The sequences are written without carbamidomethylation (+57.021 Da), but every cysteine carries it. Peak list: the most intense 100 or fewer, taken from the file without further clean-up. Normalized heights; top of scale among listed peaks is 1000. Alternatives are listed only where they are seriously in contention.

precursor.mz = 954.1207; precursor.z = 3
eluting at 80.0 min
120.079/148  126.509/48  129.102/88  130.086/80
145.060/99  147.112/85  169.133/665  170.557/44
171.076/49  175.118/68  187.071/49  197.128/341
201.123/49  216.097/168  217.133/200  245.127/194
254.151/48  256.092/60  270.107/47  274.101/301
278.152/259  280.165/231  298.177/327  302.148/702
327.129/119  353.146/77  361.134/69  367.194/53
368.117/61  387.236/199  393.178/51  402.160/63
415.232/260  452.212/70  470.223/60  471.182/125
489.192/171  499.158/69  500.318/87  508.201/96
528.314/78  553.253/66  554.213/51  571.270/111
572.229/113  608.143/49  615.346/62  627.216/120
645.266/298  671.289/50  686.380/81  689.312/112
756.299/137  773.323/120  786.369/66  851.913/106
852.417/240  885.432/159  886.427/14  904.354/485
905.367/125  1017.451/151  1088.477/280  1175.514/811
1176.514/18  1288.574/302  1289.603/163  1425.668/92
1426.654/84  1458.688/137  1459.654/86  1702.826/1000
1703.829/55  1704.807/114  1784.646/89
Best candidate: GDTPVTSGESGAVPFGLLSAIMQHDDMK (0.99)
Chemical formula: C122H194N32O43S2
Backbone bonds with an ion: 16 of 27
From protein: Diaminopropionate ammonia-lyase (HMPREF9195_01607, A0AA87TG86)
Residues whose order the peaks leave open: G1-T3, P4-V5, S7-V13, P14-F15
Annotation: 120.079 -> imm. F | 129.102 -> y1-H2O+ | 130.086 -> y1-NH3+ | 145.060 -> a2+ | 147.112 -> y1+ | 169.133 -> int. PV-CO | 187.071 -> int. GE | 197.128 -> int. PV | 201.123 -> int. VT | 216.097 -> int. SGA | 217.133 -> int. PF-CO | 245.127 -> int. PF | 256.092 -> b3-H2O+ | 274.101 -> b3+ | 278.152 -> y2+ | 280.165 -> int. TPV-H2O | 298.177 -> int. TPV | 302.148 -> int. PFG | 353.146 -> b4-H2O+ | 361.134 -> int. SGES | 368.117 -> int. HDD | 393.178 -> y3+ | 415.232 -> int. AVPF | 452.212 -> b5-H2O+ | 470.223 -> b5+ | 499.158 -> int. HDDM | 508.201 -> y4+ | 528.314 -> int. PFGLL | 553.253 -> b6-H2O+ | 571.270 -> b6+ | 615.346 -> int. PFGLLS | 645.266 -> y5+ | 756.299 -> y6-NH3+ | 773.323 -> y6+ | 851.913 -> y15++ | 904.354 -> y7+ | 1017.451 -> y8+ | 1088.477 -> y9+ | 1175.514 -> y10+ | 1176.514 -> y10+ M+1 | 1458.688 -> y13+ | 1459.654 -> b16+ | 1702.826 -> y15+ | 1703.829 -> y15+ M+1

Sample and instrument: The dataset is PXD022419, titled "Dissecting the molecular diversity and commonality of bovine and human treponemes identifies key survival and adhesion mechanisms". Enzyme used for proteolysis: trypsin. Recorded on Q Exactive.